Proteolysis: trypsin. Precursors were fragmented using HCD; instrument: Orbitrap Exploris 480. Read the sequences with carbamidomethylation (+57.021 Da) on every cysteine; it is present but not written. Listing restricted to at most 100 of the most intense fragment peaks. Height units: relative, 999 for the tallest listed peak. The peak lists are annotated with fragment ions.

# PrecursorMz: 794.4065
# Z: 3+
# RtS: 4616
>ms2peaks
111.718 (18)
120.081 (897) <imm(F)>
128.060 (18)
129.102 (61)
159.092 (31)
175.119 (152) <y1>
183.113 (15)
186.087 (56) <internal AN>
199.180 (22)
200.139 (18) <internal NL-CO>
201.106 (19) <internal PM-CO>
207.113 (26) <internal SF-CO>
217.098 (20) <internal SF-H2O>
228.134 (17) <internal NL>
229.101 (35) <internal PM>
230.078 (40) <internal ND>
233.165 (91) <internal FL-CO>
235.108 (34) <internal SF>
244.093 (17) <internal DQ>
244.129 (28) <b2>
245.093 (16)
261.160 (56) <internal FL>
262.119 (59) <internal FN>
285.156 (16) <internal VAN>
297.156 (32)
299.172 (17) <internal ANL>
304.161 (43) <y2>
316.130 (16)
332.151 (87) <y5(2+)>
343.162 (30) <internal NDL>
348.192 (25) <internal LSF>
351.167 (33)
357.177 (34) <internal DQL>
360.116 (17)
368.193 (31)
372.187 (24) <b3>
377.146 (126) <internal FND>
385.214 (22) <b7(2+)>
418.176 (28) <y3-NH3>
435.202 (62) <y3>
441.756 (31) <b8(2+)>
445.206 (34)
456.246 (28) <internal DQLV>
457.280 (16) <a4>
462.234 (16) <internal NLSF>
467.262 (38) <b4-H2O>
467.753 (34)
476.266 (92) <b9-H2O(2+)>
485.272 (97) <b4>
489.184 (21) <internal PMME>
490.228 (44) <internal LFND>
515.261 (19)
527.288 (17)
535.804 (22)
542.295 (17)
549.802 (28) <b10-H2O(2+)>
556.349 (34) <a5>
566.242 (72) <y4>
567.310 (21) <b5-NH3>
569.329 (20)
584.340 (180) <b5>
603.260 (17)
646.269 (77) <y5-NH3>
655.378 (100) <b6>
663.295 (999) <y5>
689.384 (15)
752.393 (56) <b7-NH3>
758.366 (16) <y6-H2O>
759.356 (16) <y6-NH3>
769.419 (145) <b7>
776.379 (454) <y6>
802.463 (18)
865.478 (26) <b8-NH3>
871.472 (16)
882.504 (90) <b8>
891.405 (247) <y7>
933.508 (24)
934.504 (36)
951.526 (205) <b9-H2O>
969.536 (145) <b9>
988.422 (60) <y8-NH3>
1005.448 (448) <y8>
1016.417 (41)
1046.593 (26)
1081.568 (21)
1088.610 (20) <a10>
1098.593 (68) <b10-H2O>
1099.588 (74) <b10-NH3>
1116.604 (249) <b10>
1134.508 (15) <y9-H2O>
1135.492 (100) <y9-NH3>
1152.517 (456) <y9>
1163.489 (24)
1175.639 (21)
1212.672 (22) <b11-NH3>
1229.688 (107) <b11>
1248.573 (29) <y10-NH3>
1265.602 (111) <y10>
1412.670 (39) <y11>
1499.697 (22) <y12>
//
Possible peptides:
#1 KDQLVANLSFLFNDLPMMER, probability 99%
Molecular formula: C106H169N27O31S2; Monoisotopic mass: 2380.1919 Da; Share of listed intensity explained: 91%; Bonds covered: 18 of 19; Observed mass: 2380.198 Da; Stretches of unproven order: K1-D2
Probable second peptide in the scan: ILWELMINSVIEK/2 at m/z 794.45, with b4 542.295, y6 689.384, y7 802.463, y8 933.508, y9 1046.593, y10 1175.639